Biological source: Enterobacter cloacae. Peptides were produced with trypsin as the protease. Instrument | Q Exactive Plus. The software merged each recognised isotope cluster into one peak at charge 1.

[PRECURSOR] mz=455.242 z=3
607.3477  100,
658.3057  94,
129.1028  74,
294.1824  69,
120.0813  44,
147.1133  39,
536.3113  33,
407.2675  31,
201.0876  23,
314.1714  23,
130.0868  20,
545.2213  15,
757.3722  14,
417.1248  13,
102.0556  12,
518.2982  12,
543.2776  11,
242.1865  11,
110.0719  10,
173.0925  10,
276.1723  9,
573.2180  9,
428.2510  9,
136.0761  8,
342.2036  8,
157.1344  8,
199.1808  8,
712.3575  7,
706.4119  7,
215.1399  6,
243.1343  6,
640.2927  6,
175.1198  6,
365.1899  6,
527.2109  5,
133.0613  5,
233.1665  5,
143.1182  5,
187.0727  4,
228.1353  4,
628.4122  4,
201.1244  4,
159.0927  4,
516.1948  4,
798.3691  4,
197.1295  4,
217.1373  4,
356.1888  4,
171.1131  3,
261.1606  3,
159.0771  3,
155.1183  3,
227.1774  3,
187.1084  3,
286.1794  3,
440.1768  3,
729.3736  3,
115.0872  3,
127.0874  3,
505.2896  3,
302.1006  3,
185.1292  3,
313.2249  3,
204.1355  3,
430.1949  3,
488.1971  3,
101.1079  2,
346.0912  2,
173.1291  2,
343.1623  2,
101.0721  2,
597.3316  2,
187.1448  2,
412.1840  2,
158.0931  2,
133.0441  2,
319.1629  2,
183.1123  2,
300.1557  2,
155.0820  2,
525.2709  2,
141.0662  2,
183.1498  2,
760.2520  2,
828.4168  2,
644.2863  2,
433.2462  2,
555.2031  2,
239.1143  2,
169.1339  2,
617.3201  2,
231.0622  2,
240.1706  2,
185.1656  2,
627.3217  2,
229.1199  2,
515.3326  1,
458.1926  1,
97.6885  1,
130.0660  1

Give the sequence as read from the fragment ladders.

The precursor ion (m/z 455.242, charge 3+) has a neutral mass of 1362.704 Da.

y series, C-terminal end first, starting from the mass of water plus a proton (19.018):
y1 147.1133: +128.0955 = K
y2 294.1824: +147.0691 = F
y3 407.2675: +113.0851 = L/I
y4 536.3113: +129.0438 = E
y5 607.3477: +71.0364 = A
y6 706.4119: +99.0642 = V
MH+ exceeds the last y ion by 657.30, corresponding to residues left unassigned

b ions read from the N-terminal end; the starting point is a proton (1.007):
b2 242.1865: +241.1792 = tentatively K + L/I, order unknown
b3 313.2249: +71.0384 = A
b4 428.2510: +115.0261 = D
b5 543.2776: +115.0266 = D
b6 658.3057: +115.0281 = D
b7 757.3722: +99.0665 = V
b8 828.4168: +71.0446 = A

These singly charged ions give only part of the sequence: (241.1792 Da)ADDDVAELFK. Mass does not tell L from I, so L stands for either.

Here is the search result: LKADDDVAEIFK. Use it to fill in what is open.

Gap 241.1792 -> LK (241.179)
Calculated mass 1362.703 Da; observed 1362.704 Da.

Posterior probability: 99%
Annotated peaks: 101.1079: imm. K, 102.0556: imm. E, 120.0813: imm. F, 129.1028: y1-H2O, 130.0868: y1-NH3, 143.1182: int(VA-CO), 147.1133: y1, 159.0771: int(AD-CO), 171.1131: int(VA), 173.0925: int(AE-CO), 187.0727: int(AD), 201.0876: int(AE), 204.1355: y3 2+, 215.1399: int(EI-CO), 231.0622: int(DD), 233.1665: int(IF-CO), 242.1865: b2, 243.1343: int(EI), 261.1606: int(IF), 276.1723: y2-H2O, 294.1824: y2, 300.1557: int(VAE), 302.1006: int(ADD), 313.2249: b3, 314.1714: int(AEI), 346.0912: int(DDD), 407.2675: y3, 417.1248: int(ADDD), 428.2510: b4, 430.1949: int(KADD), 518.2982: y4-H2O, 525.2709: b5-H2O, 536.3113: y4, 543.2776: b5, 607.3477: y5, 640.2927: b6-H2O, 658.3057: b6, 706.4119: y6, 757.3722: b7, 828.4168: b8